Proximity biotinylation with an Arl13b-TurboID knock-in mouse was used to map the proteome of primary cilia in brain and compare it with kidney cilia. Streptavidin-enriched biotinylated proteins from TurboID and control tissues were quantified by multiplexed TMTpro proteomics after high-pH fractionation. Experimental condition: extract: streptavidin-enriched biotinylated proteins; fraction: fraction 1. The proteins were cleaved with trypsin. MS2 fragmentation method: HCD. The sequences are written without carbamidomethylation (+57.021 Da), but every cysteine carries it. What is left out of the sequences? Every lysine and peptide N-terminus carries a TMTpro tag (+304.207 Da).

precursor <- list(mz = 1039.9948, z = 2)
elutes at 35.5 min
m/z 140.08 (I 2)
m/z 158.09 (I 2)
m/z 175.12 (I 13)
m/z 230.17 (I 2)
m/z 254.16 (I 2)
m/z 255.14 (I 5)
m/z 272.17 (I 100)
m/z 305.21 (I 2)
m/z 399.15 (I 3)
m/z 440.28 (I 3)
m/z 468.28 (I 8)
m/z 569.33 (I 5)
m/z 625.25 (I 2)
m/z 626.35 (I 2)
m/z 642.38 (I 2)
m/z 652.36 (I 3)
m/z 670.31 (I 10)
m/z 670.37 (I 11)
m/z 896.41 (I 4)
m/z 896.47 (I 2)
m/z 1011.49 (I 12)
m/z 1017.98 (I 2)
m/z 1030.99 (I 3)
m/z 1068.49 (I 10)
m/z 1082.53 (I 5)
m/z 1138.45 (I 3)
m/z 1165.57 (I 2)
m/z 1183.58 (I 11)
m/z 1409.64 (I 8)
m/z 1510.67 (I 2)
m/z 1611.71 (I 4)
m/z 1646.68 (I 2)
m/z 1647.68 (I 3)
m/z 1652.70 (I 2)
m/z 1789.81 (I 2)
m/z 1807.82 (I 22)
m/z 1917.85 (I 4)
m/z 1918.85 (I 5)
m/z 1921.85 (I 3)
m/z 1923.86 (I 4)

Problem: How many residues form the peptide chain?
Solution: The peptide is 16 residues long.

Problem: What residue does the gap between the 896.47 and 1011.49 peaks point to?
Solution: Taking the difference yields 115.02, in agreement with aspartate (D), residue mass 115.03.

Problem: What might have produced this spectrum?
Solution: {"YTTPEDATPEPGEDPR": "99%"}

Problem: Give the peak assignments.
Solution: 158.09 [y1-NH3], 175.12 [y1], 254.16 [y2-H2O], 255.14 [y2-NH3], 272.17 [y2], 305.21 [whole tag], 399.15 [int PGED], 440.28 [a1], 468.28 [b1], 569.33 [b2], 625.25 [int PEPGED], 642.38 [a3], 652.36 [b3-H2O], 670.31 [y6], 670.37 [b3], 896.41 [y8], 896.47 [b5], 1011.49 [b6], 1030.99 [prec-H2O++], 1068.49 [y10], 1082.53 [b7], 1165.57 [b8-H2O], 1183.58 [b8], 1510.67 [y14], 1611.71 [y15], 1789.81 [b14-H2O], 1807.82 [b14]

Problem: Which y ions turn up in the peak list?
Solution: y1, y2, y6, y8, y10, y14 and y15.